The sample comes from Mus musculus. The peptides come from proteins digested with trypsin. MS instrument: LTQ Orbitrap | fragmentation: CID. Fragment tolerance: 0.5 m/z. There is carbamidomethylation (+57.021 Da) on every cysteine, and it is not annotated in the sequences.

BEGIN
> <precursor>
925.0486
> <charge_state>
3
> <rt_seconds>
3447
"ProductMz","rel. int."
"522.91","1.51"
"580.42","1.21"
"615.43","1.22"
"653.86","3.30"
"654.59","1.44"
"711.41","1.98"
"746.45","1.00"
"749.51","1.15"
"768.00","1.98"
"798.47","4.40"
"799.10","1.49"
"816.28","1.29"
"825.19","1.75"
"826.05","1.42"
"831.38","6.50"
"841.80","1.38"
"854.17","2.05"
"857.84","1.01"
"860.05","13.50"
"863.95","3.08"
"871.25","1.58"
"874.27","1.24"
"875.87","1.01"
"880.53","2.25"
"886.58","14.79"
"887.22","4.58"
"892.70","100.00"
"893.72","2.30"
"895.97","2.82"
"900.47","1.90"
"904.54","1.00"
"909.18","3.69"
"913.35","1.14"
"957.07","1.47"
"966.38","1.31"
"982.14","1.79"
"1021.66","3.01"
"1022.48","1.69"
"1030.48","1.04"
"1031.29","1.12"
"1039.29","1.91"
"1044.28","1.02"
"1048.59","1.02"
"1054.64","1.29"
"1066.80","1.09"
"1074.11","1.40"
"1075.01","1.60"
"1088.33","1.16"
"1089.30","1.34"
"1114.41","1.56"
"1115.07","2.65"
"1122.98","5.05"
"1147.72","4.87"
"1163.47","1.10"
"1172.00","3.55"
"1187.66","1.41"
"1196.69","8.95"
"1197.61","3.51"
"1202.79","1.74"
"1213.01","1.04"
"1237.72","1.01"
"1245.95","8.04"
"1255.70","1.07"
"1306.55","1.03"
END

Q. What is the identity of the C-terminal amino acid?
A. Lysine (K)

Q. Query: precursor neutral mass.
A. Result 2772.124 Da; calc: (m/z − 1.00728) × 3.

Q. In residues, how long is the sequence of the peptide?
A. A total of 23 residues.

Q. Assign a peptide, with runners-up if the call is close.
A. SPVFS(ph)DEDS(ph)DLDFDIGKLEQQTK
Chance of being right: 0.85
Next best: S(ph)PVFSDEDS(ph)DLDFDIGKLEQQTK (0.05)
The fragments leave the site open.

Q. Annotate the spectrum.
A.
- y11++, 653.86
- y15-H3PO4++, 860.05
- y21+++, 863.95
- p-H3PO4+++, 892.70
- y15++, 909.18
- y19-H3PO4++, 1122.98
- y19++, 1172.00
- y20-H3PO4++, 1196.69
- y20++ or y21-H3PO4++, 1245.95